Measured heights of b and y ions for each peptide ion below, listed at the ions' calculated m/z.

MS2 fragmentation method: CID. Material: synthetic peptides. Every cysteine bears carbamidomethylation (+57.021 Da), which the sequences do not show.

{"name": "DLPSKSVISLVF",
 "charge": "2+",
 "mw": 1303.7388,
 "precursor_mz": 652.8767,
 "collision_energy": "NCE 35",
 "peaks": [
  {"m_z": 570.337, "intensity": 100, "assignment": "b11++"},
  {"m_z": 538.821, "intensity": 33, "assignment": "y10++"},
  {"m_z": 520.803, "intensity": 23, "assignment": "b10++"},
  {"m_z": 1040.599, "intensity": 18, "assignment": "b10"},
  {"m_z": 840.483, "intensity": 13, "assignment": "b8"},
  {"m_z": 465.271, "intensity": 6, "assignment": "y4"},
  {"m_z": 265.155, "intensity": 5, "assignment": "y2"},
  {"m_z": 927.515, "intensity": 4, "assignment": "b9"},
  {"m_z": 727.398, "intensity": 3, "assignment": "b7"},
  {"m_z": 541.298, "intensity": 2, "assignment": "b5"},
  {"m_z": 578.355, "intensity": 2, "assignment": "y5"},
  {"m_z": 1076.635, "intensity": 2, "assignment": "y10"},
  {"m_z": 1139.667, "intensity": 2, "assignment": "b11"},
  {"m_z": 229.118, "intensity": 1, "assignment": "b2"}
]}

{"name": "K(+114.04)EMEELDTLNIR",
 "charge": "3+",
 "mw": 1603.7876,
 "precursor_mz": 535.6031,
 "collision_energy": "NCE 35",
 "peaks": [
  {"m_z": 402.246, "intensity": 100, "assignment": "y3"},
  {"m_z": 761.313, "intensity": 97, "assignment": "b5"},
  {"m_z": 602.282, "intensity": 86, "assignment": "b9++"},
  {"m_z": 437.702, "intensity": 76, "assignment": "b6++"},
  {"m_z": 495.216, "intensity": 64, "assignment": "b7++"},
  {"m_z": 515.330, "intensity": 62, "assignment": "y4"},
  {"m_z": 616.378, "intensity": 61, "assignment": "y5"},
  {"m_z": 731.405, "intensity": 56, "assignment": "y6"},
  {"m_z": 545.740, "intensity": 50, "assignment": "b8++"},
  {"m_z": 632.271, "intensity": 35, "assignment": "b4"},
  {"m_z": 503.228, "intensity": 30, "assignment": "b3"},
  {"m_z": 874.398, "intensity": 26, "assignment": "b6"},
  {"m_z": 422.748, "intensity": 25, "assignment": "y7++"},
  {"m_z": 659.303, "intensity": 23, "assignment": "b10++"},
  {"m_z": 366.206, "intensity": 21, "assignment": "y6++"},
  {"m_z": 372.188, "intensity": 18, "assignment": "b2"},
  {"m_z": 715.845, "intensity": 18, "assignment": "b11++"},
  {"m_z": 381.160, "intensity": 17, "assignment": "b5++"},
  {"m_z": 288.203, "intensity": 16, "assignment": "y2"},
  {"m_z": 617.311, "intensity": 16, "assignment": "y10++"},
  {"m_z": 308.692, "intensity": 15, "assignment": "y5++"},
  {"m_z": 487.269, "intensity": 12, "assignment": "y8++"},
  {"m_z": 681.832, "intensity": 12, "assignment": "y11++"},
  {"m_z": 844.489, "intensity": 10, "assignment": "y7"},
  {"m_z": 201.627, "intensity": 8, "assignment": "y3++"},
  {"m_z": 989.424, "intensity": 8, "assignment": "b7"},
  {"m_z": 175.119, "intensity": 7, "assignment": "y1"},
  {"m_z": 258.169, "intensity": 6, "assignment": "y4++"},
  {"m_z": 551.791, "intensity": 6, "assignment": "y9++"},
  {"m_z": 316.639, "intensity": 3, "assignment": "b4++"},
  {"m_z": 186.598, "intensity": 2, "assignment": "b2++"},
  {"m_z": 1090.472, "intensity": 2, "assignment": "b8"},
  {"m_z": 252.118, "intensity": 1, "assignment": "b3++"},
  {"m_z": 973.531, "intensity": 1, "assignment": "y8"}
]}

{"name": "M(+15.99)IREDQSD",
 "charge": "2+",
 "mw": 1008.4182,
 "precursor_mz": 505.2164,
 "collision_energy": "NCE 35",
 "peaks": [
  {"m_z": 438.698, "intensity": 100, "assignment": "b7++"},
  {"m_z": 789.356, "intensity": 55, "assignment": "b6"},
  {"m_z": 395.182, "intensity": 21, "assignment": "b6++"},
  {"m_z": 221.077, "intensity": 19, "assignment": "y2"},
  {"m_z": 431.699, "intensity": 15, "assignment": "y7++"},
  {"m_z": 661.297, "intensity": 13, "assignment": "b5"},
  {"m_z": 749.306, "intensity": 11, "assignment": "y6"},
  {"m_z": 862.390, "intensity": 9, "assignment": "y7"},
  {"m_z": 417.228, "intensity": 8, "assignment": "b3"},
  {"m_z": 464.162, "intensity": 7, "assignment": "y4"},
  {"m_z": 331.152, "intensity": 5, "assignment": "b5++"},
  {"m_z": 349.135, "intensity": 5, "assignment": "y3"},
  {"m_z": 593.205, "intensity": 4, "assignment": "y5"},
  {"m_z": 876.388, "intensity": 4, "assignment": "b7"},
  {"m_z": 546.270, "intensity": 3, "assignment": "b4"},
  {"m_z": 261.127, "intensity": 2, "assignment": "b2"},
  {"m_z": 273.639, "intensity": 2, "assignment": "b4++"},
  {"m_z": 375.157, "intensity": 2, "assignment": "y6++"}
]}

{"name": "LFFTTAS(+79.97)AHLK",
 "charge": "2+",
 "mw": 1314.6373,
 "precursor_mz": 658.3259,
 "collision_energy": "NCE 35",
 "peaks": [
  {"m_z": 528.250, "intensity": 100, "assignment": "y9++"},
  {"m_z": 908.424, "intensity": 58, "assignment": "y8"},
  {"m_z": 1055.492, "intensity": 57, "assignment": "y9"},
  {"m_z": 261.160, "intensity": 51, "assignment": "b2"},
  {"m_z": 635.291, "intensity": 49, "assignment": "y5"},
  {"m_z": 807.376, "intensity": 47, "assignment": "y7"},
  {"m_z": 706.328, "intensity": 34, "assignment": "y6"},
  {"m_z": 1056.455, "intensity": 29, "assignment": "b9"},
  {"m_z": 408.228, "intensity": 27, "assignment": "b3"},
  {"m_z": 509.276, "intensity": 23, "assignment": "b4"},
  {"m_z": 601.784, "intensity": 23, "assignment": "y10++"},
  {"m_z": 397.256, "intensity": 20, "assignment": "y3"},
  {"m_z": 1169.539, "intensity": 16, "assignment": "b10"},
  {"m_z": 468.293, "intensity": 14, "assignment": "y4"},
  {"m_z": 610.324, "intensity": 13, "assignment": "b5"},
  {"m_z": 260.197, "intensity": 11, "assignment": "y2"},
  {"m_z": 454.716, "intensity": 8, "assignment": "y8++"},
  {"m_z": 681.361, "intensity": 6, "assignment": "b6"},
  {"m_z": 318.149, "intensity": 3, "assignment": "y5++"},
  {"m_z": 585.273, "intensity": 3, "assignment": "b10++"},
  {"m_z": 848.359, "intensity": 3, "assignment": "b7"},
  {"m_z": 404.192, "intensity": 2, "assignment": "y7++"},
  {"m_z": 919.396, "intensity": 1, "assignment": "b8"}
]}

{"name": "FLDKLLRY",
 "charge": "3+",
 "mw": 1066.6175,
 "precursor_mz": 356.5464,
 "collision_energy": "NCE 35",
 "peaks": [
  {"m_z": 404.240, "intensity": 100, "assignment": "y6++"},
  {"m_z": 460.782, "intensity": 60, "assignment": "y7++"},
  {"m_z": 261.160, "intensity": 14, "assignment": "b2"},
  {"m_z": 451.266, "intensity": 14, "assignment": "y3"},
  {"m_z": 338.182, "intensity": 12, "assignment": "y2"},
  {"m_z": 346.726, "intensity": 12, "assignment": "y5++"},
  {"m_z": 182.081, "intensity": 6, "assignment": "y1"},
  {"m_z": 282.679, "intensity": 6, "assignment": "y4++"},
  {"m_z": 443.779, "intensity": 6, "assignment": "b7++"},
  {"m_z": 226.137, "intensity": 5, "assignment": "y3++"},
  {"m_z": 564.350, "intensity": 4, "assignment": "y4"},
  {"m_z": 309.186, "intensity": 2, "assignment": "b5++"},
  {"m_z": 376.187, "intensity": 2, "assignment": "b3"},
  {"m_z": 504.282, "intensity": 2, "assignment": "b4"}
]}

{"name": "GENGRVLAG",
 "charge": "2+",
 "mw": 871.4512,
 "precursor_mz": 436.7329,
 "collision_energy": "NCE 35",
 "peaks": [
  {"m_z": 399.217, "intensity": 100, "assignment": "b8++"},
  {"m_z": 726.389, "intensity": 40, "assignment": "b7"},
  {"m_z": 686.394, "intensity": 19, "assignment": "y7"},
  {"m_z": 147.076, "intensity": 11, "assignment": "y2"},
  {"m_z": 343.701, "intensity": 11, "assignment": "y7++"},
  {"m_z": 363.698, "intensity": 11, "assignment": "b7++"},
  {"m_z": 187.071, "intensity": 7, "assignment": "b2"},
  {"m_z": 613.305, "intensity": 6, "assignment": "b6"},
  {"m_z": 572.352, "intensity": 5, "assignment": "y6"},
  {"m_z": 260.160, "intensity": 4, "assignment": "y3"},
  {"m_z": 359.229, "intensity": 4, "assignment": "y4"},
  {"m_z": 358.136, "intensity": 3, "assignment": "b4"},
  {"m_z": 514.237, "intensity": 3, "assignment": "b5"},
  {"m_z": 301.114, "intensity": 2, "assignment": "b3"},
  {"m_z": 408.222, "intensity": 2, "assignment": "y8++"},
  {"m_z": 515.330, "intensity": 1, "assignment": "y5"}
]}

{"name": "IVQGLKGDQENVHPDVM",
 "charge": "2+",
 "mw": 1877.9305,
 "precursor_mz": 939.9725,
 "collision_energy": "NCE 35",
 "peaks": [
  {"m_z": 1418.739, "intensity": 100, "assignment": "b13"},
  {"m_z": 865.447, "intensity": 75, "assignment": "b16++"},
  {"m_z": 815.913, "intensity": 64, "assignment": "b15++"},
  {"m_z": 1240.526, "intensity": 48, "assignment": "y11"},
  {"m_z": 709.873, "intensity": 42, "assignment": "b13++"},
  {"m_z": 1281.680, "intensity": 40, "assignment": "b12"},
  {"m_z": 461.206, "intensity": 33, "assignment": "y4"},
  {"m_z": 811.377, "intensity": 25, "assignment": "y7"},
  {"m_z": 1068.478, "intensity": 19, "assignment": "y9"},
  {"m_z": 1368.621, "intensity": 15, "assignment": "y12"},
  {"m_z": 598.265, "intensity": 14, "assignment": "y5"},
  {"m_z": 511.324, "intensity": 11, "assignment": "b5"},
  {"m_z": 833.896, "intensity": 8, "assignment": "y15++"},
  {"m_z": 697.334, "intensity": 7, "assignment": "y6"},
  {"m_z": 1538.727, "intensity": 7, "assignment": "y14"},
  {"m_z": 769.867, "intensity": 6, "assignment": "y14++"},
  {"m_z": 1183.505, "intensity": 6, "assignment": "y10"},
  {"m_z": 591.809, "intensity": 5, "assignment": "b11++"},
  {"m_z": 592.256, "intensity": 5, "assignment": "y10++"},
  {"m_z": 684.814, "intensity": 5, "assignment": "y12++"},
  {"m_z": 883.431, "intensity": 5, "assignment": "y16++"},
  {"m_z": 398.240, "intensity": 4, "assignment": "b4"},
  {"m_z": 1182.611, "intensity": 4, "assignment": "b11"},
  {"m_z": 639.419, "intensity": 3, "assignment": "b6"},
  {"m_z": 641.344, "intensity": 3, "assignment": "b12++"},
  {"m_z": 741.356, "intensity": 3, "assignment": "y13++"},
  {"m_z": 758.399, "intensity": 3, "assignment": "b14++"},
  {"m_z": 1481.705, "intensity": 2, "assignment": "y13"},
  {"m_z": 341.218, "intensity": 1, "assignment": "b3"},
  {"m_z": 620.767, "intensity": 1, "assignment": "y11++"}
]}

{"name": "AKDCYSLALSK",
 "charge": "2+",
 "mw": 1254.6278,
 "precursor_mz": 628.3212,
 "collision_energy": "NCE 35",
 "peaks": [
  {"m_z": 1056.503, "intensity": 100, "assignment": "y9"},
  {"m_z": 941.476, "intensity": 30, "assignment": "y8"},
  {"m_z": 592.803, "intensity": 28, "assignment": "y10++"},
  {"m_z": 1022.498, "intensity": 26, "assignment": "b9"},
  {"m_z": 618.382, "intensity": 21, "assignment": "y6"},
  {"m_z": 781.445, "intensity": 19, "assignment": "y7"},
  {"m_z": 234.145, "intensity": 13, "assignment": "y2"},
  {"m_z": 909.413, "intensity": 13, "assignment": "b8"},
  {"m_z": 418.266, "intensity": 11, "assignment": "y4"},
  {"m_z": 1109.530, "intensity": 11, "assignment": "b10"},
  {"m_z": 200.139, "intensity": 9, "assignment": "b2"},
  {"m_z": 315.166, "intensity": 9, "assignment": "b3"},
  {"m_z": 347.229, "intensity": 9, "assignment": "y3"},
  {"m_z": 838.376, "intensity": 9, "assignment": "b7"},
  {"m_z": 511.752, "intensity": 6, "assignment": "b9++"},
  {"m_z": 531.350, "intensity": 6, "assignment": "y5"},
  {"m_z": 471.242, "intensity": 4, "assignment": "y8++"},
  {"m_z": 475.197, "intensity": 4, "assignment": "b4"},
  {"m_z": 419.692, "intensity": 2, "assignment": "b7++"},
  {"m_z": 555.268, "intensity": 2, "assignment": "b10++"},
  {"m_z": 638.260, "intensity": 2, "assignment": "b5"},
  {"m_z": 725.292, "intensity": 2, "assignment": "b6"}
]}

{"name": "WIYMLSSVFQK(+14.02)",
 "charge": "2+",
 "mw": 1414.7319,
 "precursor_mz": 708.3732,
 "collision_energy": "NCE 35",
 "peaks": [
  {"m_z": 1116.576, "intensity": 100, "assignment": "y9"},
  {"m_z": 822.472, "intensity": 34, "assignment": "y7"},
  {"m_z": 953.512, "intensity": 27, "assignment": "y8"},
  {"m_z": 622.356, "intensity": 24, "assignment": "y5"},
  {"m_z": 300.171, "intensity": 21, "assignment": "b2"},
  {"m_z": 594.274, "intensity": 21, "assignment": "b4"},
  {"m_z": 463.234, "intensity": 20, "assignment": "b3"},
  {"m_z": 436.255, "intensity": 17, "assignment": "y3"},
  {"m_z": 535.324, "intensity": 12, "assignment": "y4"},
  {"m_z": 794.391, "intensity": 10, "assignment": "b6"},
  {"m_z": 558.792, "intensity": 8, "assignment": "y9++"},
  {"m_z": 1255.618, "intensity": 5, "assignment": "b10"},
  {"m_z": 289.187, "intensity": 4, "assignment": "y2"},
  {"m_z": 615.334, "intensity": 4, "assignment": "y10++"},
  {"m_z": 980.491, "intensity": 3, "assignment": "b8"},
  {"m_z": 881.423, "intensity": 2, "assignment": "b7"},
  {"m_z": 1229.660, "intensity": 2, "assignment": "y10"},
  {"m_z": 477.260, "intensity": 1, "assignment": "y8++"},
  {"m_z": 1127.559, "intensity": 1, "assignment": "b9"}
]}